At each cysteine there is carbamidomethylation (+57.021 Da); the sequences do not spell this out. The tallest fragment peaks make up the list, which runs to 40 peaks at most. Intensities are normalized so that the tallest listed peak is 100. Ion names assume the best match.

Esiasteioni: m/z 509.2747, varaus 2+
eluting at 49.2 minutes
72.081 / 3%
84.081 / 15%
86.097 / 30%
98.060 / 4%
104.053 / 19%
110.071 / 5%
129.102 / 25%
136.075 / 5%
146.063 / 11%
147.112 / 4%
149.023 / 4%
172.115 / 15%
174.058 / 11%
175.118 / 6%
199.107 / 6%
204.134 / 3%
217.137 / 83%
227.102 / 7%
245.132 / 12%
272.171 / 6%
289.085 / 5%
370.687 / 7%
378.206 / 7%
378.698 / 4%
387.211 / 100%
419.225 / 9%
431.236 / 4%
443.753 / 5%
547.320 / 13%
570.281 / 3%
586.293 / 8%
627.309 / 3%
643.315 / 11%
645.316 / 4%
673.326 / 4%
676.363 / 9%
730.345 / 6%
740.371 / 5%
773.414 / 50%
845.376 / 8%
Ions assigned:
147.112 y1 +K
204.134 y2 +G
419.225 y4 +SQ
547.320 y5 +K
676.363 y6 +E
773.414 y7 +P
387.211 y7(2+)
443.753 y8(2+) +L
245.132 b2 +ML
129.102 y1-18
378.206 y7-18(2+)
378.698 y7-17(2+)
217.137 a2
199.107 int. PE-28
227.102 int. PE
627.309 int. PEKSQG
84.081 imm. K-17
86.097 imm. L/I
104.053 imm. M
Top hit: MLPEKSQGK
Match probability: 0.99
Mods: none
Formula: C43H76N12O14S
Calculated mass: 1016.5325 Da
Precursor error: +2.3 ppm
Cleavages seen: 7 of 8
Observed mass: 1016.535 Da

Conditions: Organisms in this study: Homo sapiens and Mus musculus. Digest: trypsin. Acquisition was done on Q Exactive.